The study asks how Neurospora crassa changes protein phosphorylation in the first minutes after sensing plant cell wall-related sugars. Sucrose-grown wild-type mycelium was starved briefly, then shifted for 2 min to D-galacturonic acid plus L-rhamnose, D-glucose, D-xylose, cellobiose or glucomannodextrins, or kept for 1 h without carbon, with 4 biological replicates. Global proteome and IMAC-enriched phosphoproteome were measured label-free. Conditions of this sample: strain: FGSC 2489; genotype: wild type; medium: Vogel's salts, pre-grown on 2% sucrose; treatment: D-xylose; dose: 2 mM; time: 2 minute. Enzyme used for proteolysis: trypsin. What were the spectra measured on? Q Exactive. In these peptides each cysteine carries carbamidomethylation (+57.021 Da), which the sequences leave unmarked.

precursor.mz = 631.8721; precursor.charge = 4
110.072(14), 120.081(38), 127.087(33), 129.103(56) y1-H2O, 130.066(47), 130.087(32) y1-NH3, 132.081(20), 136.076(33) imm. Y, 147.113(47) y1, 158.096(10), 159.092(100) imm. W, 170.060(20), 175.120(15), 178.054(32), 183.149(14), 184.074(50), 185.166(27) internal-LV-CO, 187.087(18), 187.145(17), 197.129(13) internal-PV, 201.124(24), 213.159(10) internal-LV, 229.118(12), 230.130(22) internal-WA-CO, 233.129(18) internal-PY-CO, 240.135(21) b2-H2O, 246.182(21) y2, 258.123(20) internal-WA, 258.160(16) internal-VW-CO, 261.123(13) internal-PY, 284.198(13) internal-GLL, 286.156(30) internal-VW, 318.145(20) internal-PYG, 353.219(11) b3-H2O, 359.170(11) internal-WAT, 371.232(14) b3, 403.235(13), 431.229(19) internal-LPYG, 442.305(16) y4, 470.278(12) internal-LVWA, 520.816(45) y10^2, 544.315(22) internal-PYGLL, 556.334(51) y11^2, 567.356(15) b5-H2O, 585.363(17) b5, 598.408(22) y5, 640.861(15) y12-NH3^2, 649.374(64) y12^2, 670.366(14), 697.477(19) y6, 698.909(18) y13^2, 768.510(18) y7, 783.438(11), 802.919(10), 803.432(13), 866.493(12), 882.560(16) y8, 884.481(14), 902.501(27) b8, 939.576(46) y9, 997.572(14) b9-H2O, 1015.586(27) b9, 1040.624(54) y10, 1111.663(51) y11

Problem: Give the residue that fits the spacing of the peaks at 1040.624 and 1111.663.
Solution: The match is alanine (A): gap 71.039, residue mass 71.037.

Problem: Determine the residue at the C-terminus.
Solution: K, lysine.

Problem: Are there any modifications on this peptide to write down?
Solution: No modifications to list.

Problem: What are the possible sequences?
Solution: EKITLPYGLLVWATGNAVRPVVK (almost certain, 99%)

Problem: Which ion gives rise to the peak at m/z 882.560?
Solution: Identity of m/z 882.560: y8 - the last 8 residues (NAVRPVVK), charge 1+.

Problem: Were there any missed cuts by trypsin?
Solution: 1; cleavage was missed after K2.

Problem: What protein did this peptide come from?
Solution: NADH:ubiquinone reductase (non-electrogenic) (nde-2, Q7S2Y9), residues 374 to 396.

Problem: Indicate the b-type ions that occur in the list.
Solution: b3, b5, b8 and b9.